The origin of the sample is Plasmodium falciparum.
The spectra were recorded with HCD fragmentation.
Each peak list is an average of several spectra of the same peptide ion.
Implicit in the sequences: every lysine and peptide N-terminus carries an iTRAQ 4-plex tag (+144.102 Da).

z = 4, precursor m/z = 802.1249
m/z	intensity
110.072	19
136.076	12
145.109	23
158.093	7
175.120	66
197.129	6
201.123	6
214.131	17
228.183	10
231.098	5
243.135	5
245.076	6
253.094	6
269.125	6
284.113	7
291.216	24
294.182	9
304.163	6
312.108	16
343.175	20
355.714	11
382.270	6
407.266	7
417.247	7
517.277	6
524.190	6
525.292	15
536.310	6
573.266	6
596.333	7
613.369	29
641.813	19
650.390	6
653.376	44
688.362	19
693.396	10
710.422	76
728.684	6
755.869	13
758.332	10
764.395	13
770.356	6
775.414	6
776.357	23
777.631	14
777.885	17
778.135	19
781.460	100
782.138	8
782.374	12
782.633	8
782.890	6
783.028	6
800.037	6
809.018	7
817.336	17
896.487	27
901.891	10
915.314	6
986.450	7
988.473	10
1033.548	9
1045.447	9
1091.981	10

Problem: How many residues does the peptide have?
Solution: 24 residues.

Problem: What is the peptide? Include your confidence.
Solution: S[Phospho]ETEEDLDLERDEDKHDAPPVIER
Estimated confidence: confident
Lower-ranked matches: nothing close

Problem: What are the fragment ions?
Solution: 781.460 [y7] | 710.422 [y6] | 175.120 [y1] | 653.376 [y10++] | 613.369 [y5] | 896.487 [y8] | 145.109 [cleaved tag] | 343.175 [b2-H3PO4] | 110.072 [imm. H] | 688.362 [y16+++] | 778.135 [precursor-H3PO4++++ 2nd isotope] | 777.885 [precursor-H3PO4++++ isotope] | 817.336 [b6-H3PO4] | 312.108 [b1] | 525.292 [internal-DKH] | 777.631 [precursor-H3PO4++++] | 764.395 [y18+++] | 355.714 [y6++] | 901.891 [b14-H3PO4++] | 693.396 [y6-NH3] | 1033.548 [y9] | 1045.447 [b8-H3PO4] | 294.182 [internal-PPV] | 809.018 [b17+++] | 596.333 [internal-KHDA] | 284.113 [a1] | 417.247 [y3] | 407.266 [internal-PPVI] | 158.093 [y1-NH3] | 536.310 [internal-PPVIE] | 915.314 [b6] | 517.277 [y9++] | 524.190 [b3-H2O] | 573.266 [b4-H3PO4] | 245.076 [internal-ED] | 304.163 [y2] | 197.129 [internal-PV] | 775.414 [y12++] | 253.094 [internal-HD] | 243.135 [internal-LE] | 231.098 [internal-ET]

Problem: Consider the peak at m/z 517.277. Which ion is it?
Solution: The peak at m/z 517.277 is assigned to y9++, which represents the last 9 residues (HDAPPVIER), charge 2+.

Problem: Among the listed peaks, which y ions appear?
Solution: y1, y2, y3, y5, y6, y7, y8, y9, y10, y12, y16 and y18.